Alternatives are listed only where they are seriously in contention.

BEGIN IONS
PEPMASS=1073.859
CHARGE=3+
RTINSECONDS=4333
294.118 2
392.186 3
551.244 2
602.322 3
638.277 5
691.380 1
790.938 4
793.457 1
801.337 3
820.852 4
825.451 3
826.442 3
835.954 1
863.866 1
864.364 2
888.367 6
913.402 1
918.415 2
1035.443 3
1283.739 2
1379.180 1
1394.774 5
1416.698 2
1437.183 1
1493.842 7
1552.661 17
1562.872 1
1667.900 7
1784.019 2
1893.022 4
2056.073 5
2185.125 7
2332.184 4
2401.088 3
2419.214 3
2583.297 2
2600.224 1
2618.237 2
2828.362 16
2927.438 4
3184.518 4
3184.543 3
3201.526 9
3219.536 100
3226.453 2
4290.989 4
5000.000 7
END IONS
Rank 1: YEVPLPLKPASAQVSSPQYEFSYSSDSSR
Conf.: 99%
Mods: none
Calculated mass: 3218.5408 Da
Bonds covered: 14 of 28
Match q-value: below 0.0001
Order not fixed by the main ion series: Y1-E2, P4-L5, P6-Q13, P17-Q18, S25-R29
What each peak is: 551.244 [y5], 638.277 [y6], 801.337 [y7], 888.367 [y8], 1035.443 [y9], 1552.661 [y13], 863.866 [y15^2], 913.402 [y16^2], 2618.237 [y24], 2828.362 [y26], 2927.438 [y27], 392.186 [b3], 602.322 [b5], 1394.774 [b13], 1493.842 [b14], 790.938 [b15^2], 1667.900 [b16], 1893.022 [b18], 2056.073 [b19], 2185.125 [b20], 2332.184 [b21], 2419.214 [b22], 2600.224 [y24-H2O], 1562.872 [b15-H2O], 825.451 [b16-H2O^2], 864.364 [y15^2+i]

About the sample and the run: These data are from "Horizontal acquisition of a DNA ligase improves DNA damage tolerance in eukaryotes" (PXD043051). Taxonomy: Adineta vaga. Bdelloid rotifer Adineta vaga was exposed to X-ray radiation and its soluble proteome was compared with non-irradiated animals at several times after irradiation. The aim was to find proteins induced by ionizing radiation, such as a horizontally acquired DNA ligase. Conditions of this sample: material: whole animal soluble protein extract. Enzyme: trypsin. Measured on timsTOF Pro.